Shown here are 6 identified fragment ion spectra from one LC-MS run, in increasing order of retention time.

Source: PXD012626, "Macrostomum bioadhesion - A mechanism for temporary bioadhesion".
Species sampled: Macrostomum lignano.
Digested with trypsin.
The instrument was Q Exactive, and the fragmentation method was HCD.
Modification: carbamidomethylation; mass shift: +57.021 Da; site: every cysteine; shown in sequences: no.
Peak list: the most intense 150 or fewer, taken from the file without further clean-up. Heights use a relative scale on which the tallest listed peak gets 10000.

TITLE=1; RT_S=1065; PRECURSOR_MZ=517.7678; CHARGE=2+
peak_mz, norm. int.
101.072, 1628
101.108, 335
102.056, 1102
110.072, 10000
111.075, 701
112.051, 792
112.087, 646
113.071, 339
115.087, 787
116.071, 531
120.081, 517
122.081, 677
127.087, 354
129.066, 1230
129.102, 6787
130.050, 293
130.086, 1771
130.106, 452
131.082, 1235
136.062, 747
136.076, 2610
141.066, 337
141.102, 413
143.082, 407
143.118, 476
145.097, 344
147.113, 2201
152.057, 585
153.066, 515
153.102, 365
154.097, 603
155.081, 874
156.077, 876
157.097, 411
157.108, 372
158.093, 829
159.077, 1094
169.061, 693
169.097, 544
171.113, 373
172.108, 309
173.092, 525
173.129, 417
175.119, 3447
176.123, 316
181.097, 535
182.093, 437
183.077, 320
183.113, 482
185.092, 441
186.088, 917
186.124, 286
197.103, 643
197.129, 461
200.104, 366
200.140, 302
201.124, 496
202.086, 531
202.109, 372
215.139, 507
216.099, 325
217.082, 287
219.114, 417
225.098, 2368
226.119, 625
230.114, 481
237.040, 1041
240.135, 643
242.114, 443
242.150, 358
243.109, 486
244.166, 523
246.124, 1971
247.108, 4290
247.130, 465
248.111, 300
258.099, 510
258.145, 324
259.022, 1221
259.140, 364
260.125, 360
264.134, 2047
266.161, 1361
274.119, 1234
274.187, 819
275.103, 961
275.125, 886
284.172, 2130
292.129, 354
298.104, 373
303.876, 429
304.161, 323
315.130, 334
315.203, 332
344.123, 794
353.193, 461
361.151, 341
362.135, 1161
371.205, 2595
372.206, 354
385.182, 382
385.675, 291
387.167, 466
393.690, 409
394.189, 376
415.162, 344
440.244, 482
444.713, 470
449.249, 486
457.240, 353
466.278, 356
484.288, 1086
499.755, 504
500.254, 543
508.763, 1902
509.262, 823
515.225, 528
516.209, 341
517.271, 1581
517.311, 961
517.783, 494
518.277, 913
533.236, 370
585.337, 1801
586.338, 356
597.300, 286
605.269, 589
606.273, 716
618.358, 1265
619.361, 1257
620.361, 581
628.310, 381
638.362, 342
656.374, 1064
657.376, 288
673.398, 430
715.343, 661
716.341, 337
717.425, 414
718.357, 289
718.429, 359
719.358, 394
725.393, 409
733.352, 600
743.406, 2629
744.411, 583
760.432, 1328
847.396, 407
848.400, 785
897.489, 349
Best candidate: QYSATISHK
Estimated probability: 0.99
Molecular formula: C45H71N13O15 | Calculated monoisotopic mass: 1033.5193 Da | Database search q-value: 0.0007 | Precursor neutral mass: 1033.521 Da
Annotated peaks: 110.07 (Imm-H); 129.10 (y1-H2O); 743.41 (y7); 136.08 (Imm-Y); 371.21 (y3); 147.11 (y1); 284.17 (y2); 264.13 (a2); 508.76 (parent-H2O++); 585.34 (y5); 130.09 (y1-NH3); 101.07 (a1); 266.16 (y2-H2O); 274.12 (b2-H2O); 362.14 (b3-NH3); 484.29 (y4); 656.37 (y6); 275.10 (b2-NH3); 509.26 (parent-H2O++ M+1); 111.08 (Imm-H M+1); 733.35 (b7-H2O); 744.41 (y7 M+1); 444.71 (b8++); 353.19 (y3-H2O); 130.11 (y1-H2O M+1); 242.11 (internal SAT-H2O); 725.39 (y7-H2O); 533.24 (b5-H2O); 260.13 (internal SAT); 466.28 (y4-H2O); 586.34 (y5 M+1); 292.13 (b2); 372.21 (y3 M+1); 638.36 (y6-H2O); 361.15 (b3-H2O); 101.11 (Imm-K); 657.38 (y6 M+1)

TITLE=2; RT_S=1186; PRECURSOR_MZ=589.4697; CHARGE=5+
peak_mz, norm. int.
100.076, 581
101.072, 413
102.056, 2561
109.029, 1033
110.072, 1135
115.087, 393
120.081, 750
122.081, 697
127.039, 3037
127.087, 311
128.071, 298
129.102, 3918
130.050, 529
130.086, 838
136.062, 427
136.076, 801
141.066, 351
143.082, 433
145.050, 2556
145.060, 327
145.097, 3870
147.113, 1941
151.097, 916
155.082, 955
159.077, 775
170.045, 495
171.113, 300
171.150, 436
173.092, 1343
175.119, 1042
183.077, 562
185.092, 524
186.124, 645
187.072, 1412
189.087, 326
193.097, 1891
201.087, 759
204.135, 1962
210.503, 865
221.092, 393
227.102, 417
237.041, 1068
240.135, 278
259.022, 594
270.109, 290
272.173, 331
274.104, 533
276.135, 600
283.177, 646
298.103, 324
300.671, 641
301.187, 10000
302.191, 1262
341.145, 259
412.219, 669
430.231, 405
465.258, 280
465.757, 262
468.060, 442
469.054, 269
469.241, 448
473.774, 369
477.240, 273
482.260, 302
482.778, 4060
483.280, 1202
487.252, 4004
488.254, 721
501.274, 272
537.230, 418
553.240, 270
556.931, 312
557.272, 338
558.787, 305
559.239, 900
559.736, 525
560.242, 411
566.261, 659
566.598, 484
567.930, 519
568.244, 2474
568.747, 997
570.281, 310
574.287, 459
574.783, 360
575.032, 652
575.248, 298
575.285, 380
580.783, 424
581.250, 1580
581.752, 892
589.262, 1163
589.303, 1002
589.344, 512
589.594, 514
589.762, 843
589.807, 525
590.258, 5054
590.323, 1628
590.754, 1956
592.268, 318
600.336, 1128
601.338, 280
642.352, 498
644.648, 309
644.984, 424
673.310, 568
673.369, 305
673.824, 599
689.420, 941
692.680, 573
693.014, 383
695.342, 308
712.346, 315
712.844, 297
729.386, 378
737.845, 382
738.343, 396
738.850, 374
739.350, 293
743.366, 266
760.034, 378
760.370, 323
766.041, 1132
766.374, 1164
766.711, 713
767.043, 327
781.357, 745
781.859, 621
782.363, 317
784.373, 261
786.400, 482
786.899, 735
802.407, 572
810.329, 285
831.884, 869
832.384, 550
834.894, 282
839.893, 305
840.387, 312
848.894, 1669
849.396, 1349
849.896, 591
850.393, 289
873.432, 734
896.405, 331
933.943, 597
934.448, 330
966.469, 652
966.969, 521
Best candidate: EADPEKPGDAAAETSENDDAKESGEKPR
Estimated probability: 0.90
Molecular formula: C118H187N35O53 | Calculated monoisotopic mass: 2942.3013 Da | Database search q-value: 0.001 | Precursor neutral mass: 2942.312 Da
Annotated peaks: 102.06 (a1); 173.09 (a2); 175.12 (y1); 831.88 (y15++); 201.09 (b2); 781.36 (y14++); 781.86 (y14++ M+1); 802.41 (y7); 183.08 (b2-H2O); 832.38 (y15++ M+1); 738.34 (y13++ M+1); 737.85 (y13++); 738.85 (y13++ M+2); 272.17 (y2); 896.41 (y16++); 298.10 (b3-H2O); 782.36 (y14++ M+2); 558.79 (y10++); 673.37 (y6); 739.35 (y13++ M+3); 501.27 (y9++)

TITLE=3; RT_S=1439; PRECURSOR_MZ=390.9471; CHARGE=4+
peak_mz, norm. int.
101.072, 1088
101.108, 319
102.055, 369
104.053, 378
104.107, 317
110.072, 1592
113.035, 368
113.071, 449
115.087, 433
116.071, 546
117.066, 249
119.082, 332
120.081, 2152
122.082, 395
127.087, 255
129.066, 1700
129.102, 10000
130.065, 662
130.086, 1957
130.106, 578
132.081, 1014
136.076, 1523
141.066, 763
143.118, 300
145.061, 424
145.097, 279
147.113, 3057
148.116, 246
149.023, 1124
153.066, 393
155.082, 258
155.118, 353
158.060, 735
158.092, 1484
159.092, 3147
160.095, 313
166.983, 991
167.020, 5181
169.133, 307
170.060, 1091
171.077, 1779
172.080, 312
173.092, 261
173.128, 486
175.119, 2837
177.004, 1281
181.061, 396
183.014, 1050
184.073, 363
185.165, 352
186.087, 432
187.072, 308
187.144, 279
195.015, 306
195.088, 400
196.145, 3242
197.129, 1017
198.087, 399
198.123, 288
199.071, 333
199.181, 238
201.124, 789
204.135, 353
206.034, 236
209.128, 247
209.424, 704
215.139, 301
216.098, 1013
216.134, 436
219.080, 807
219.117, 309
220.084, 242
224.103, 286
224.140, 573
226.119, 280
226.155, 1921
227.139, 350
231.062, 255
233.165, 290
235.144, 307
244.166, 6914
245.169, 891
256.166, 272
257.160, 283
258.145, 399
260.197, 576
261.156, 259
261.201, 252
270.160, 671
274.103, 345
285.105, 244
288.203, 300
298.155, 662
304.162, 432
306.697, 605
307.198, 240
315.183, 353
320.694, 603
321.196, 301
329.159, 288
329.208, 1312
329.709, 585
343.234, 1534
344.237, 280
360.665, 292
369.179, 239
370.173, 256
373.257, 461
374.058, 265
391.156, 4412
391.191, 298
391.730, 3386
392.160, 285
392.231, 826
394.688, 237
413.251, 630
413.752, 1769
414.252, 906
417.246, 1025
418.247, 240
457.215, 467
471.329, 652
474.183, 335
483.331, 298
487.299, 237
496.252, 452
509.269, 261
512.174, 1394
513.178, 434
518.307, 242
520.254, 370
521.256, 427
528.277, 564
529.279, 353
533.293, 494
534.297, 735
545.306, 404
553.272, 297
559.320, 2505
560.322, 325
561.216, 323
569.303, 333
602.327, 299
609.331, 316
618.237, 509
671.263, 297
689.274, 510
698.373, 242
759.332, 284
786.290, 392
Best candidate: TNAGSKDDDWKVPK
Estimated probability: 0.99
Molecular formula: C67H105N19O24 | Calculated monoisotopic mass: 1559.7580 Da | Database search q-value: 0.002 | Precursor neutral mass: 1559.759 Da
Annotated peaks: 129.10 (y1-H2O); 244.17 (y2); 159.09 (Imm-W); 147.11 (y1); 130.09 (y1-NH3); 226.16 (y2-H2O); 343.23 (y3); 329.21 (y5++); 216.10 (b2); 414.25 (internal WKV); 245.17 (y2 M+1); 471.33 (y4); 320.69 (y5-NH3++); 329.71 (y5++ M+1); 130.11 (y1-H2O M+1); 198.09 (b2-H2O); 529.28 (internal DWKV); 227.14 (y2-NH3); 474.18 (internal KDDD); 199.07 (b2-NH3); 101.11 (Imm-K); 160.10 (Imm-W M+1); 321.20 (y5-NH3++ M+1); 344.24 (y3 M+1); 148.12 (y1 M+1)

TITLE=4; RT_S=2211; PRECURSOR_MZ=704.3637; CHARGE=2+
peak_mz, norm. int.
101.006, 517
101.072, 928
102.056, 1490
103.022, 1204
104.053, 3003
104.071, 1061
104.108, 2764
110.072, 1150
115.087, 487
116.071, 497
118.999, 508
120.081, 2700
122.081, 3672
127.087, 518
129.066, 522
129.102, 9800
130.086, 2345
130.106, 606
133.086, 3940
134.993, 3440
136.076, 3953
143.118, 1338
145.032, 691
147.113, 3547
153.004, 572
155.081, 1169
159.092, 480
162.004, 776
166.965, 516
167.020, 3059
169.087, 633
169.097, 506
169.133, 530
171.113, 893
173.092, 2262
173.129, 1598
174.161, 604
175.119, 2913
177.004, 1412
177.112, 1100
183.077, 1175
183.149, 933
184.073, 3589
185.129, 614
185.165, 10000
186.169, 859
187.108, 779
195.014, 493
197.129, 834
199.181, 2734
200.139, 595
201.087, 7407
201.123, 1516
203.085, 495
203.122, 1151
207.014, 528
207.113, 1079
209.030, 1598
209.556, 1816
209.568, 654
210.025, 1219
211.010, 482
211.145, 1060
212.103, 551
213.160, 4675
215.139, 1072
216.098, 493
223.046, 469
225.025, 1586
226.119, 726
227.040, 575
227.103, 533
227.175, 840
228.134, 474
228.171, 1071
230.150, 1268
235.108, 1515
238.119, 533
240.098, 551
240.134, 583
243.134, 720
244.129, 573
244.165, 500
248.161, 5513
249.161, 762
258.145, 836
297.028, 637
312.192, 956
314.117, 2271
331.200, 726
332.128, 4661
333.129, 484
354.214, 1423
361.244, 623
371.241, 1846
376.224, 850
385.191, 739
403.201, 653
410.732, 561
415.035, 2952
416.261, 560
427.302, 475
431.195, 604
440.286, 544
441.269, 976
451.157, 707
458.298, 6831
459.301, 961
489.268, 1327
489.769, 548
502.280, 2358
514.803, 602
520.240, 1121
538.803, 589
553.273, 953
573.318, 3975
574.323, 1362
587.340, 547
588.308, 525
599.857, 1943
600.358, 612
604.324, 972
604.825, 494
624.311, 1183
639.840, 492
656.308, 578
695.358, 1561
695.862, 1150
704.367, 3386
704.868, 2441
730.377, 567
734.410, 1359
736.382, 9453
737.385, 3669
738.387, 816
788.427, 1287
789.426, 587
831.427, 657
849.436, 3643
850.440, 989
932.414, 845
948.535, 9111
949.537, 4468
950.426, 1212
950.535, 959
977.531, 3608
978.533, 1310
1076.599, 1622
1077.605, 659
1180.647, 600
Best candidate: EAMVKDFEPLTK
Estimated probability: 0.99
Molecular formula: C63H102N14O20S | Calculated monoisotopic mass: 1406.7116 Da | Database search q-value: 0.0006 | Precursor neutral mass: 1406.713 Da
Annotated peaks: 129.10 (y1-H2O); 201.09 (b2); 458.30 (y4); 248.16 (y2); 332.13 (b3); 849.44 (y7); 977.53 (y8); 147.11 (y1); 704.37 (parent++); 104.05 (Imm-M); 120.08 (Imm-F); 704.87 (parent++ M+1); 130.09 (y1-NH3); 314.12 (b3-H2O); 173.09 (a2); 1076.60 (y9); 695.36 (parent-H2O++); 102.06 (a1); 734.41 (y6); 489.27 (y8++); 978.53 (y8 M+1); 230.15 (y2-H2O); 950.43 (b8); 183.08 (b2-H2O); 695.86 (parent-H2O++ M+1); 520.24 (internal KDFE); 850.44 (y7 M+1); 441.27 (y4-NH3); 604.32 (y10++); 459.30 (y4 M+1); 312.19 (internal PLT); 932.41 (b8-H2O); 249.16 (y2 M+1); 1077.61 (y9 M+1); 831.43 (y7-H2O); 403.20 (a4); 361.24 (y3); 130.11 (y1-H2O M+1); 431.20 (b4); 538.80 (y9++); 656.31 (b6-H2O); 489.77 (y8++ M+1); 587.34 (y5); 440.29 (y4-H2O); 604.83 (y10++ M+1); 639.84 (y11++); 333.13 (b3 M+1)

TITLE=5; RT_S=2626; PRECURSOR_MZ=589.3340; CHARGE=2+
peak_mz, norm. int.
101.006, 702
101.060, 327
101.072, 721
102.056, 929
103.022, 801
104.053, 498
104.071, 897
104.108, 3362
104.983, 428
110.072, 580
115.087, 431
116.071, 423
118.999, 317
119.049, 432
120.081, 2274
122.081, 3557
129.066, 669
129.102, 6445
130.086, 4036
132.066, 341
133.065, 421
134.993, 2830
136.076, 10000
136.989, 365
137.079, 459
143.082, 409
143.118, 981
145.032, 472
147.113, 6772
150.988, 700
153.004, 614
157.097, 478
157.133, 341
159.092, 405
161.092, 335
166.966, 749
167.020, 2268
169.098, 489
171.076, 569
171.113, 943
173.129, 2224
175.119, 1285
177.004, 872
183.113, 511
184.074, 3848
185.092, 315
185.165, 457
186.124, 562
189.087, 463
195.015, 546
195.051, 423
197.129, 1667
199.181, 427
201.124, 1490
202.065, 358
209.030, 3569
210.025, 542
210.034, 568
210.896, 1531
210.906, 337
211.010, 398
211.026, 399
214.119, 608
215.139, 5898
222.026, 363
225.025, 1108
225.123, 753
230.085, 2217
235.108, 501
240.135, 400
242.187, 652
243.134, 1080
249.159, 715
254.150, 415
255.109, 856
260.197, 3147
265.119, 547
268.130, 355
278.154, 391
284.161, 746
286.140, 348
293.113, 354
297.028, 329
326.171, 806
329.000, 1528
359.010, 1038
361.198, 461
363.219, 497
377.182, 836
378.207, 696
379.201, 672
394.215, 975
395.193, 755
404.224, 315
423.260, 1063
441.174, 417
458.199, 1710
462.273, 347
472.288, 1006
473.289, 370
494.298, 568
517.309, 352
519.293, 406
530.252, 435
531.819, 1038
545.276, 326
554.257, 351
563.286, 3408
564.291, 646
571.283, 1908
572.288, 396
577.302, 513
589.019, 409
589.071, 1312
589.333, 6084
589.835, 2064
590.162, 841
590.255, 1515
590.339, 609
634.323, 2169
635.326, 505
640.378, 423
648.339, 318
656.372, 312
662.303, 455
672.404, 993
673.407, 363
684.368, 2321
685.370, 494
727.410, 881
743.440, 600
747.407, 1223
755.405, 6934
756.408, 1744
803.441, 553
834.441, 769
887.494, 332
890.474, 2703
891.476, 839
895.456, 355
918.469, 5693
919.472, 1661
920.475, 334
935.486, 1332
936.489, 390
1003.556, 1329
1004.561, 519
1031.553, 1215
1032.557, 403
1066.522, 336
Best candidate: DRADLIAYLK
Estimated probability: 0.99
Molecular formula: C53H88N14O16 | Calculated monoisotopic mass: 1176.6503 Da | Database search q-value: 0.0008 | Precursor neutral mass: 1176.653 Da
Annotated peaks: 136.08 (Imm-Y); 755.41 (b7); 147.11 (y1); 129.10 (y1-H2O); 589.33 (parent++); 918.47 (b8); 130.09 (y1-NH3); 260.20 (y2); 890.47 (a8); 684.37 (b6); 589.84 (parent++ M+1); 571.28 (b5); 756.41 (b7 M+1); 458.20 (b4); 919.47 (b8 M+1); 1003.56 (a9); 1031.55 (b9); 423.26 (y3); 531.82 (y9++); 727.41 (a7); 255.11 (b2-NH3); 891.48 (a8 M+1); 378.21 (b7++); 242.19 (y2-H2O); 590.34 (parent++ M+2); 494.30 (y4); 1004.56 (a9 M+1); 685.37 (b6 M+1); 137.08 (Imm-Y M+1); 441.17 (b4-NH3); 1032.56 (b9 M+1); 572.29 (b5 M+1); 554.26 (b5-NH3); 920.48 (b8 M+2); 656.37 (a6)
Looks chimeric with: ISTMDLGPAFK (2+, m/z 590.31): 201.12 (b2); 462.27 (y4); 519.29 (y5); 747.41 (y7); 1066.52 (y10)

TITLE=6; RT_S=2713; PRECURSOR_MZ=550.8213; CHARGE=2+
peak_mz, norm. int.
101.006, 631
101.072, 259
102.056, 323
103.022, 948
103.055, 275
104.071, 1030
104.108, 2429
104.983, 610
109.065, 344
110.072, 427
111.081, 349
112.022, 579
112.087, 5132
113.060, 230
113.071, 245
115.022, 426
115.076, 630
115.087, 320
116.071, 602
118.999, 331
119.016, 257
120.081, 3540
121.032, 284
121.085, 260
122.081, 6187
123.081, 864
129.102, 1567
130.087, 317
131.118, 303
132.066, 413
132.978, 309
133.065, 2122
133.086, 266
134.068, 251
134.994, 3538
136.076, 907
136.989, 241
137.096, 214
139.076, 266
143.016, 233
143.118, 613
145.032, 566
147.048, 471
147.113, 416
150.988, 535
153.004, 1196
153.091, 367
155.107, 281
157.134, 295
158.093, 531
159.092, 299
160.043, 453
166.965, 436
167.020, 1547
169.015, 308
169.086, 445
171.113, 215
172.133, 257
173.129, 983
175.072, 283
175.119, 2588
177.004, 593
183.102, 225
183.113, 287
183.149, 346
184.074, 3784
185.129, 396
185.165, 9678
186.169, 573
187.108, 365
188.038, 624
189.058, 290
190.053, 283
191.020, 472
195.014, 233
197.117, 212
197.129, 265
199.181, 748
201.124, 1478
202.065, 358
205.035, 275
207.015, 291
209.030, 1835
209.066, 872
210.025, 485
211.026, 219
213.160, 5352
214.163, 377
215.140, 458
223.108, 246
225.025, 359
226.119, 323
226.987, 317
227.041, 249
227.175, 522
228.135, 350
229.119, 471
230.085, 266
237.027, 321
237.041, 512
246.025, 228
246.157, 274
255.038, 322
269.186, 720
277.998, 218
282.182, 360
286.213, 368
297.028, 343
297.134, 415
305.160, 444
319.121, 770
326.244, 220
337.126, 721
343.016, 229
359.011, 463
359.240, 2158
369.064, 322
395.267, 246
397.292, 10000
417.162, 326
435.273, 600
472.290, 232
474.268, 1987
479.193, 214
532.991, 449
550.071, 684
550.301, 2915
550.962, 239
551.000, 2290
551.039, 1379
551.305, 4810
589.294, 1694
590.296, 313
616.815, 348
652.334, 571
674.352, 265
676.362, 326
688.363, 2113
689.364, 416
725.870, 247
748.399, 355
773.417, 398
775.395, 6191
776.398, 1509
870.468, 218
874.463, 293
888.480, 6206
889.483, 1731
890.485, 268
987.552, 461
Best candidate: LVISVDDLAR
Estimated probability: 0.99
Molecular formula: C48H85N13O16 | Calculated monoisotopic mass: 1099.6237 Da | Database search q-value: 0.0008 | Precursor neutral mass: 1099.628 Da
Annotated peaks: 185.17 (a2); 888.48 (y8); 775.40 (y7); 213.16 (b2); 112.09 (Imm-R-NH3); 175.12 (y1); 359.24 (y3); 688.36 (y6); 474.27 (y4); 889.48 (y8 M+1); 589.29 (y5); 776.40 (y7 M+1); 186.17 (a2 M+1); 158.09 (y1-NH3); 987.55 (y9); 689.36 (y6 M+1); 214.16 (b2 M+1); 417.16 (internal SVDD); 590.30 (y5 M+1); 246.16 (y2); 890.49 (y8 M+2); 395.27 (b4-H2O); 326.24 (b3); 870.47 (y8-H2O)